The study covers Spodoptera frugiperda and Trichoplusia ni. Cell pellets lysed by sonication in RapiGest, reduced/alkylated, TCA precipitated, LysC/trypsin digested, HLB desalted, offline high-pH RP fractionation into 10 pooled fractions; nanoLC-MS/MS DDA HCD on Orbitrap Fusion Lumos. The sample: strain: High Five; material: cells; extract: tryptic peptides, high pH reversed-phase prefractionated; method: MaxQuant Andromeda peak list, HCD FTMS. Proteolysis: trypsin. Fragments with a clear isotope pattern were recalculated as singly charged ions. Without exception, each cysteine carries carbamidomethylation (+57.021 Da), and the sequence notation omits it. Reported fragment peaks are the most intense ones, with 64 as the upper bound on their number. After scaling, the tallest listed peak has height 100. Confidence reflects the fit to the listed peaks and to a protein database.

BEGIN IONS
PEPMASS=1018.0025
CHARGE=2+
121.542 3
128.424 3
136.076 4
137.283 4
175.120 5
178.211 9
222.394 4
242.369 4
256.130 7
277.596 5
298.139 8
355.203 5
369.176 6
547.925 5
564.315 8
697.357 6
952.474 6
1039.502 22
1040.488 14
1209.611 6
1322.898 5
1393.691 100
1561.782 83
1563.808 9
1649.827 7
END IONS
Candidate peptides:
1) DISASPAPSAVSSVSDEFIR (50%)
2) EVSASPAPSAVSSVSDEFIR (40%)
Different peptides fit this precursor.
Peak labels, taking the likeliest candidate:
175.12: y1
256.13: internal ASP
298.14: b3-18
369.18: b4-18
564.32: y4
697.36: y13^2
952.47: y8
1039.50: y9
1209.61: y11
1393.69: y13
1561.78: y15